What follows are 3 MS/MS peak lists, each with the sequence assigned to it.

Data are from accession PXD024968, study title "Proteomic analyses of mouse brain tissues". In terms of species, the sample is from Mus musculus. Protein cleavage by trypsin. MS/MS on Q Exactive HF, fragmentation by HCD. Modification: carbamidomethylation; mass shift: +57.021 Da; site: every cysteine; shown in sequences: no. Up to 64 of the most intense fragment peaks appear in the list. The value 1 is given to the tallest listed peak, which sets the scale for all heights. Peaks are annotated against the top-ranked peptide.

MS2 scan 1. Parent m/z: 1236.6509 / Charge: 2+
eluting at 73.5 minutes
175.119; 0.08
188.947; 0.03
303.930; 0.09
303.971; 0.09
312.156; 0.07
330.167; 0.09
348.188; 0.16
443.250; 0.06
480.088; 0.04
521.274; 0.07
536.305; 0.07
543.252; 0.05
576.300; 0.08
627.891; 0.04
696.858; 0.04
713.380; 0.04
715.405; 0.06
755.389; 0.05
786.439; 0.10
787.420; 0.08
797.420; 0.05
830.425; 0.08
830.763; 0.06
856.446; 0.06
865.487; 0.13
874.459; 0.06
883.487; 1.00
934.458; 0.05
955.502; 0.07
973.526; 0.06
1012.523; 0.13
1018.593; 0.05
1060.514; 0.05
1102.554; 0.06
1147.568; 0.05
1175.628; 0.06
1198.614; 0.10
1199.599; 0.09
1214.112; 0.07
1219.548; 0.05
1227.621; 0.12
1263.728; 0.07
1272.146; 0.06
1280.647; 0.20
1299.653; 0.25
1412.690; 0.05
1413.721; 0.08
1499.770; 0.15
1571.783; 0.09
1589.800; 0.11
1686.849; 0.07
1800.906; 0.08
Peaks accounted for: 312.156 (b3-18), 330.167 (b3), 348.188 (y4), 443.250 (b4), 536.305 (internal PPLLD), 576.300 (y6), 786.439 (y8), 787.420 (b7), 856.446 (b8-18), 865.487 (y9-18), 874.459 (b8), 883.487 (y9), 955.502 (b9-18), 973.526 (b9), 1012.523 (y10), 1198.614 (y11), 1227.621 (prec-18^2), 1299.653 (y12), 1499.770 (y14), 1571.783 (b14-18), 1589.800 (b14), 1686.849 (b15), 1800.906 (y17)
Candidates, best first:
- VTEITKDSVSITWEPPLLDGGSK, confident, 99%

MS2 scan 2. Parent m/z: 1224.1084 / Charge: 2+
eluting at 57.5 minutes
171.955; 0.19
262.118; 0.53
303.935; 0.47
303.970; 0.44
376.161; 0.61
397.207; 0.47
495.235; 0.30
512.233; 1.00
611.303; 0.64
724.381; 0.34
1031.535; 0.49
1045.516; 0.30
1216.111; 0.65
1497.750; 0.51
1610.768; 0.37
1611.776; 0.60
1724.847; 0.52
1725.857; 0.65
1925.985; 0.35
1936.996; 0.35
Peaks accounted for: 262.118 (b2), 376.161 (b3), 397.207 (y3), 512.233 (y4), 611.303 (y5), 724.381 (y6), 1031.535 (y9), 1497.750 (y13), 1610.768 (b14), 1611.776 (b14 iso1), 1724.847 (y15), 1725.857 (y15 iso1)
Candidates, best first:
- FNNFSLNLNTNHGHILVDYSK, confident, 99%

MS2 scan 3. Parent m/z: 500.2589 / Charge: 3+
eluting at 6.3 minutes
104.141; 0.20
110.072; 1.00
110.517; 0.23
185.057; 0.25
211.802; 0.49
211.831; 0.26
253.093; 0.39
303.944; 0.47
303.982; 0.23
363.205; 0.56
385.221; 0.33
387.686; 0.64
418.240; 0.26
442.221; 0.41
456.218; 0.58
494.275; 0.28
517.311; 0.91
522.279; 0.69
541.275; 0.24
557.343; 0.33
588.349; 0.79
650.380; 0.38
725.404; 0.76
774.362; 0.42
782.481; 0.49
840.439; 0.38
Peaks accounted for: 110.072 (imm H), 253.093 (internal HD), 363.205 (y7^2), 385.221 (b3), 387.686 (b6^2), 418.240 (y4), 456.218 (b7^2), 517.311 (y5), 522.279 (b4), 541.275 (b9^2), 588.349 (y6), 725.404 (y7), 774.362 (b6), 840.439 (y8)
Candidates, best first:
- RVEHHDHAVVSGR, confident, 99%